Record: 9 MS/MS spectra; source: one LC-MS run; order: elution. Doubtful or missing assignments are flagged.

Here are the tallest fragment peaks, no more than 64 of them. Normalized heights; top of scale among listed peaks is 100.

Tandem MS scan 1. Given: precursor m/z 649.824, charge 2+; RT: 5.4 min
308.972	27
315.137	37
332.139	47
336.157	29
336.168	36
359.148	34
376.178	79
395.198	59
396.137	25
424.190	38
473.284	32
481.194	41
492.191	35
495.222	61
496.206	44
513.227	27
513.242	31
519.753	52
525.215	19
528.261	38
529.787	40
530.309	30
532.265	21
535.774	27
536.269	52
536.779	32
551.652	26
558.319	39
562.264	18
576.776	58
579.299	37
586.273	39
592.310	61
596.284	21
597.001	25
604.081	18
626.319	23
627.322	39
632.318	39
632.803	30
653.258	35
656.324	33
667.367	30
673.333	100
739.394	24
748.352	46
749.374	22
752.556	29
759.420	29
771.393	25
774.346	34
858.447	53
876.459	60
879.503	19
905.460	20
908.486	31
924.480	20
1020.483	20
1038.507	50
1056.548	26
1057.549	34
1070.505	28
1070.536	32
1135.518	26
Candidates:
* DIGHHLIHN[+0.9840]NK - highly likely
* DIGHHLIHNN[+0.9840]K - less likely
Too few site-determining ions to place the modification firmly.
Modifications: deamidation on N9
Theoretical neutral mass: 1297.6527 Da
Explained peaks for the first candidate:
376.178 → y3
513.242 → y4
626.319 → y5
739.394 → y6
876.459 → y7
1070.536 → y9
535.774 → y9(2+)
592.310 → y10(2+)
673.333 → b6
1038.507 → b9
519.753 → b9(2+)
576.776 → b10(2+)
359.148 → y3-NH3
495.222 → y4-H2O
496.206 → y4-NH3
905.460 → b8-H2O
1020.483 → b9-H2O
1135.518 → b10-NH3

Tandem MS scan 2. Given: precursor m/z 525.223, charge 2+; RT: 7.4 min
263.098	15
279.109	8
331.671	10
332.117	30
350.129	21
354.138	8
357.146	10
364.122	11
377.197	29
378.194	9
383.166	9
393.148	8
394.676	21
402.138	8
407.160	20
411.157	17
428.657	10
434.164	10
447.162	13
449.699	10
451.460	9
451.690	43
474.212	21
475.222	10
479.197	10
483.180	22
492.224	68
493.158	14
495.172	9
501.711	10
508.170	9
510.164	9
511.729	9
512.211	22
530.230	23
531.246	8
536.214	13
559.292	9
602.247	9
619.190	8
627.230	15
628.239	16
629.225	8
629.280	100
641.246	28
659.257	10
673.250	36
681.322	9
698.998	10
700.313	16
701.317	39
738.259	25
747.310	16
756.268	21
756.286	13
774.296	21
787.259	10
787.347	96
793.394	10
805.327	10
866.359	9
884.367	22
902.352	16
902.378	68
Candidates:
* FDSAHDTEK - almost certain
Modifications: none
Theoretical neutral mass: 1048.4462 Da
Explained peaks:
377.197 → y3
492.224 → y4
629.280 → y5
700.313 → y6
787.347 → y7
902.378 → y8
451.690 → y8(2+)
263.098 → b2
350.129 → b3
673.250 → b6
774.296 → b7
474.212 → y4-H2O
884.367 → y8-H2O
332.117 → b3-H2O
756.286 → b7-H2O
354.138 → HDT internal
411.157 → DSAH internal
483.180 → HDTE internal

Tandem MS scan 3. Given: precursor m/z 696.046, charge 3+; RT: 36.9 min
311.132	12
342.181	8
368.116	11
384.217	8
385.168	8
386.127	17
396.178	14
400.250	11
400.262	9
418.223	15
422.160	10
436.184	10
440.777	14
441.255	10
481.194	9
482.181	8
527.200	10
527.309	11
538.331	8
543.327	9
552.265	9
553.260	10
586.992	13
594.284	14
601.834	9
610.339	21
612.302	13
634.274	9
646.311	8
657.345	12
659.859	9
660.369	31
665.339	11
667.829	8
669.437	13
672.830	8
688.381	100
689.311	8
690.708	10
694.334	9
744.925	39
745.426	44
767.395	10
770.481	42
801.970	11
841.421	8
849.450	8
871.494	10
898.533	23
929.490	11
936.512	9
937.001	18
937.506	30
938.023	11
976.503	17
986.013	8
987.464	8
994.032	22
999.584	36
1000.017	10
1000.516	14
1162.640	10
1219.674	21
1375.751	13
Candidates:
* VNN[-17.0265]SSLIGVGYTQTLRPGVK - more likely than not
Explained peaks:
400.250 → y4
669.437 → y6
770.481 → y7
898.533 → y8
999.584 → y9
1162.640 → y10
1219.674 → y11
610.339 → y11(2+)
659.859 → y12(2+)
1375.751 → y13
688.381 → y13(2+)
744.925 → y14(2+)
937.001 → y18(2+)
994.032 → y19(2+)
311.132 → b3
441.255 → y8-NH3(2+)
601.834 → y11-NH3(2+)
694.334 → b7-NH3
849.450 → b9-H2O
385.168 → N[-17.0265]SSL internal
386.127 → NN[-17.0265]SS internal
745.426 → y14(2+) iso1
937.506 → y18(2+) iso1

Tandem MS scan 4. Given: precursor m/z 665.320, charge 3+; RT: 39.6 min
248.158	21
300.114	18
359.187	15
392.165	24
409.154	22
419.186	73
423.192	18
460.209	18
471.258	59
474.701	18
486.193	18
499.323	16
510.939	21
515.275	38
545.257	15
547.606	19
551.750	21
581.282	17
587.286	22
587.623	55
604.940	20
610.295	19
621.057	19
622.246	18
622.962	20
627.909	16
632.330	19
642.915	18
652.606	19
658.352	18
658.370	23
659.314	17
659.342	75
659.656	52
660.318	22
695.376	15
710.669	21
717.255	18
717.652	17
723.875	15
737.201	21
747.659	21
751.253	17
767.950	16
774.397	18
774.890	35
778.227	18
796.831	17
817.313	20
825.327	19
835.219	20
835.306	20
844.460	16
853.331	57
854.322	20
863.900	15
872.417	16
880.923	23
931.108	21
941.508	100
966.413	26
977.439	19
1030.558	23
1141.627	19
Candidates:
* SFT[-18.0106]ETMSSLSPGKPWQTK - less likely
* S[-18.0106]FTETMSSLSPGKPWQTK - less likely
* SFTE[-18.0106]TMSSLSPGKPWQTK - less likely
* SFTET[-18.0106]MSSLSPGKPWQTK - less likely
Too few site-determining ions to place the modification firmly.
Explained peaks for the first candidate:
248.158 → y2
659.342 → y5
844.460 → y7
941.508 → y8
471.258 → y8(2+)
1141.627 → y10
658.352 → y12(2+)
723.875 → y13(2+)
774.397 → y14(2+)
587.286 → y16(3+)
853.331 → b8
966.413 → b9
359.187 → y3-NH3
545.257 → y4-NH3
835.306 → b8-H2O
659.314 → prec-H2O(3+)
659.656 → prec-NH3(3+)

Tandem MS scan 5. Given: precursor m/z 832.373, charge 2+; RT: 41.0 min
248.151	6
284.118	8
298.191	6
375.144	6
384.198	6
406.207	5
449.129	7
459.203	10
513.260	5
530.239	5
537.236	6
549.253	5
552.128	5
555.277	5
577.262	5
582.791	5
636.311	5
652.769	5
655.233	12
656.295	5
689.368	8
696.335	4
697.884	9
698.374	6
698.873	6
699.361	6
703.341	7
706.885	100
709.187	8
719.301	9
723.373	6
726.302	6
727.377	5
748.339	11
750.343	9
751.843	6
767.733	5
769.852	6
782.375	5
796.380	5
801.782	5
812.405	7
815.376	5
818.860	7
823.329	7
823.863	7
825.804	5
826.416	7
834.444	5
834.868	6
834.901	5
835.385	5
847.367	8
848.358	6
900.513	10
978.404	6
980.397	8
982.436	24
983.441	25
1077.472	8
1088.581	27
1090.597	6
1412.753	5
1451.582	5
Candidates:
* LVVDC[+57.0215]VMN[-17.0265]NVTC[+57.0215]TR - less likely
Explained peaks:
537.236 → y4
636.311 → y5
750.343 → y6
847.367 → y7
978.404 → y8
1077.472 → y9
1451.582 → y12
726.302 → y12(2+)
530.239 → y9-H2O(2+)
823.863 → prec-NH3(2+)

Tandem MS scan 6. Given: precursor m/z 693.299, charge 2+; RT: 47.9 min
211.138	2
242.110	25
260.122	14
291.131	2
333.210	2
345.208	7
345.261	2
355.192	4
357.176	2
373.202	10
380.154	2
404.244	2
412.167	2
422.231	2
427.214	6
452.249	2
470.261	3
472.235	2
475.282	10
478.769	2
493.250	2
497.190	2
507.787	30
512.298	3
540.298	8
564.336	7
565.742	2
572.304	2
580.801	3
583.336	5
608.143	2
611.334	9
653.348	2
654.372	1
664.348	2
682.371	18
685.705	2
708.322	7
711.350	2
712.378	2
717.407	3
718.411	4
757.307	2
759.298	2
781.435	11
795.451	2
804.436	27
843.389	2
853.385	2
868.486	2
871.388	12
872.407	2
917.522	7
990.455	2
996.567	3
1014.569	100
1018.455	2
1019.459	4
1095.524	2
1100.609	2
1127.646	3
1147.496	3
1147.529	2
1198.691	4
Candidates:
* LHDGGLDYFEGY - about even
Explained peaks:
708.322 → b7
871.388 → b8
1018.455 → b9
1147.496 → b10
853.385 → b8-H2O

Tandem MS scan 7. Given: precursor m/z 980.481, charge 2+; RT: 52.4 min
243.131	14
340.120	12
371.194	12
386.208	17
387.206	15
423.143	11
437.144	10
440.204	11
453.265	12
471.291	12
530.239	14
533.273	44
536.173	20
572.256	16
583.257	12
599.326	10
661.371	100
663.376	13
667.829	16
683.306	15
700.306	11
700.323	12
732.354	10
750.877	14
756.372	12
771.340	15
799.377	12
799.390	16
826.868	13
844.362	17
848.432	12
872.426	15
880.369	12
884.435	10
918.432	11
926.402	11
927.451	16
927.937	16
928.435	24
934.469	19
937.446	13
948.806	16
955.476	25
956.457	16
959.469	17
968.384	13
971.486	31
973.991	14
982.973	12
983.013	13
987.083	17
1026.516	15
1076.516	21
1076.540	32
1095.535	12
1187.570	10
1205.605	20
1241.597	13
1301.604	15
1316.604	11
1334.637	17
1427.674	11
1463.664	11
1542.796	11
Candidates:
* ALAELEEQAASADKPNFR - more likely than not
Explained peaks:
533.273 → y4
661.371 → y5
934.469 → y8
1076.540 → y10
756.372 → b7
884.435 → b8
955.476 → b9
1026.516 → b10
1427.674 → b14
1187.570 → y11-NH3
1316.604 → y12-NH3
937.446 → b9-H2O
1095.535 → b11-H2O
971.486 → prec-H2O(2+)

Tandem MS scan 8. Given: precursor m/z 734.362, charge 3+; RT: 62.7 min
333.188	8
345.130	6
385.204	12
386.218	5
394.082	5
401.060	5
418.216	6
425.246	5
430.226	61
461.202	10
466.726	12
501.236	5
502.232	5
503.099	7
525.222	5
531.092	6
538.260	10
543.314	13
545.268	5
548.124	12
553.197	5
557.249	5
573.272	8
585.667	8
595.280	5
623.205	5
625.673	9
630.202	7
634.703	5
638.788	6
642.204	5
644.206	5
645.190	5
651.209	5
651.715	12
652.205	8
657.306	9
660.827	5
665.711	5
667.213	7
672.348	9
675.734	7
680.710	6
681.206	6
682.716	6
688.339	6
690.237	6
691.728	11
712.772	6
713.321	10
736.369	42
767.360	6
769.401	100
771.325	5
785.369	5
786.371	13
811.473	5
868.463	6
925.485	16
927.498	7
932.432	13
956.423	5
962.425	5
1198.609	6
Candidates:
* LTDQGAAQFAAAMGVPEIPGEK - highly likely
Modifications: none
Theoretical neutral mass: 2200.0834 Da
Explained peaks:
430.226 → y4
543.314 → y5
672.348 → y6
769.401 → y7
385.204 → y7(2+)
868.463 → y8
925.485 → y9
1198.609 → y12
657.306 → b7
785.369 → b8
932.432 → b9
767.360 → b8-H2O

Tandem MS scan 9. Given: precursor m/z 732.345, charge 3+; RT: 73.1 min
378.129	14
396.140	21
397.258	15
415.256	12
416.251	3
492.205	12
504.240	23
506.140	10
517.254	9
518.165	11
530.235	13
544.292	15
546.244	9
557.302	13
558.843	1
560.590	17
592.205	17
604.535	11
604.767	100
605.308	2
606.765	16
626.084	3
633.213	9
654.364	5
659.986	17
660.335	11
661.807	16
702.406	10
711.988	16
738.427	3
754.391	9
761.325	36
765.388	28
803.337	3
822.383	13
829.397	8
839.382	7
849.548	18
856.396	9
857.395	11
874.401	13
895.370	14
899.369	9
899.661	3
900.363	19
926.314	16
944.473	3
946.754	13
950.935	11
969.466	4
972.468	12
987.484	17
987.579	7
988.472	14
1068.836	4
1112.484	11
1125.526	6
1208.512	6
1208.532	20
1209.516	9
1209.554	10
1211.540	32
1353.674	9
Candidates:
* SQDTITDLLPNVC[+57.0215]SFPMEK - about even
Explained peaks:
504.240 → y4
1208.532 → y10
604.767 → y10(2+)
761.325 → b7
874.401 → b8
987.484 → b9
856.396 → b8-H2O
969.466 → b9-H2O

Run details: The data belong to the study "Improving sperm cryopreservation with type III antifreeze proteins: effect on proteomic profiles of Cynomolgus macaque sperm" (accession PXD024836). The sample: organism: Macaca fascicularis; material: sperm. The protease here was trypsin. Instrument | timsTOF Pro.